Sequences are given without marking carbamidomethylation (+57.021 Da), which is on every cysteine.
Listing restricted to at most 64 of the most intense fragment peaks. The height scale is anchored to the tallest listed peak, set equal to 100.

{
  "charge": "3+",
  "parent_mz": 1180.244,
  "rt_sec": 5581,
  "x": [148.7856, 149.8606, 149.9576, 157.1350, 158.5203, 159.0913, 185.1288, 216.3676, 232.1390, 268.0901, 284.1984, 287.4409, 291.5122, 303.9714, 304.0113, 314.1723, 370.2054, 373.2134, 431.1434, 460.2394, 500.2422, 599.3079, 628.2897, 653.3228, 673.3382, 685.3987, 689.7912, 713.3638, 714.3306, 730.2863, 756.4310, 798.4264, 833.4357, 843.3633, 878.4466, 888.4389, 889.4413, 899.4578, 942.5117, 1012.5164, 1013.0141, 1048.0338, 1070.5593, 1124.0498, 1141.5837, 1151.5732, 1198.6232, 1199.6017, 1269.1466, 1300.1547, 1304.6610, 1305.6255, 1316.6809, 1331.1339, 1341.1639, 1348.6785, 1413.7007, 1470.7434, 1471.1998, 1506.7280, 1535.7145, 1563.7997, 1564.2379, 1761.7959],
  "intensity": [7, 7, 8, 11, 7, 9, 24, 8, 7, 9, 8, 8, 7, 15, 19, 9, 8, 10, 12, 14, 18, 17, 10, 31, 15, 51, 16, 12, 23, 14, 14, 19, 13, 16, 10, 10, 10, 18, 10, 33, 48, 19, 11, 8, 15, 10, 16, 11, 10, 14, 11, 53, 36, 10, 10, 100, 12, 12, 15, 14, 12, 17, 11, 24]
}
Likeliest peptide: IAVEDADEPPM[+15.9949]FLAPSYIHEVQENAAPGTVVGR (0.90)
Modified residues: oxidation on M11
Formula: C156H240N40O52S
Theoretical neutral mass: 3537.7086 Da
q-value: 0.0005
Precursor neutral mass: 3537.710 Da
Order not fixed by the main ion series: I1-A2, E4-A6, P10-L13, P15-I18, H19-V21, E23-A25, P27-V31, G32-R33
Assigned peaks:
157.1350: a2
185.1288: b2
232.1390: y2
284.1984: b3
370.2054: y8-NH3++
431.1434: int. EDAD
599.3079: b6
673.3382: int. PPM[+15.9949]FLA
685.3987: y7
714.3306: b7
756.4310: y8
843.3633: b8
1012.5164: y19++
1013.0141: y19++ isotope
1048.0338: y20++
1070.5593: y11
1198.6232: y12
1300.1547: y24++
1316.6809: y25-CH4SO++
1348.6785: y25++
1563.7997: y15

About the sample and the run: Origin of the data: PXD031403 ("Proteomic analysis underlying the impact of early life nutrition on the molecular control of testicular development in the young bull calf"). The sample derives from Bos taurus. The proteins were cleaved with trypsin. Fragmentation was carried out by HCD, with Q Exactive as the instrument.